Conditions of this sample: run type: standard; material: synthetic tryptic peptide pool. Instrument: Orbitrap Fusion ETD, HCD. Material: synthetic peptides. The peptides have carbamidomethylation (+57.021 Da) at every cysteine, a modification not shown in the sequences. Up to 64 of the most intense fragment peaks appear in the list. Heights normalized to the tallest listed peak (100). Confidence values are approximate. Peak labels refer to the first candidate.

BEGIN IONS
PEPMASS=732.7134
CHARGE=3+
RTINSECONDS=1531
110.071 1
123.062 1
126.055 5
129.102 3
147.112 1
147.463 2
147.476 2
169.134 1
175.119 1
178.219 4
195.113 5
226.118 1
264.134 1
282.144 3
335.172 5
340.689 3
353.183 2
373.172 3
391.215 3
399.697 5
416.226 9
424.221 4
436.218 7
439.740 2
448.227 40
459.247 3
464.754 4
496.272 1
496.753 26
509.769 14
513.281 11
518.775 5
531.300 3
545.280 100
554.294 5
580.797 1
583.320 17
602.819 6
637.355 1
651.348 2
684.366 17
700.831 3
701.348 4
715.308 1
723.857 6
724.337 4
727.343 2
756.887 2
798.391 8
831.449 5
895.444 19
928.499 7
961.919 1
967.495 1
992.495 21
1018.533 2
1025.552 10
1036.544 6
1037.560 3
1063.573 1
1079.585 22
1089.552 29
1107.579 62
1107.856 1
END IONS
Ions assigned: 175.119 (y(1)) | 195.113 (internal-PP) | 226.118 (internal-QP) | 264.134 (internal-PPS-H2O) | 282.144 (internal-PPS) | 340.689 (b(6)^2) | 353.183 (internal-PPSA) | 399.697 (y(7)^2) | 416.226 (y(8)-CH4SO^2) | 424.221 (b(8)-NH3^2) | 448.227 (y(8)^2) | 459.247 (b(9)-H2O^2) | 464.754 (y(9)-CH4SO^2) | 496.753 (y(9)^2) | 509.769 (b(10)-H2O^2) | 513.281 (y(10)-CH4SO^2) | 518.775 (b(10)^2) | 545.280 (y(10)^2) | 554.294 (b(11)^2) | 580.797 (y(11)^2) | 583.320 (b(5)) | 602.819 (b(12)^2) | 651.348 (b(13)^2) | 701.348 (y(6)) | 798.391 (y(7)) | 831.449 (y(8)-CH4SO) | 895.444 (y(8)) | 928.499 (y(9)-CH4SO) | 992.495 (y(9)) | 1018.533 (b(10)-H2O) | 1025.552 (y(10)-CH4SO) | 1036.544 (b(10)) | 1037.560 (b(10) iso1) | 1079.585 (a(11)) | 1089.552 (y(10)) | 1107.579 (b(11))
Peptide call: RSEPLPPSATAPPPPGPM(+15.99)QPR, probability 0.98
PTMs: oxidation on M18
Chemical formula: C96H154N28O29S
Theoretical neutral mass: 2195.1157 Da
Precursor error: +1.2 ppm
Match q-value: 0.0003
Neutral mass: 2195.118 Da
Residues whose order the peaks leave open: R1-L5, P7-T10, G16-P20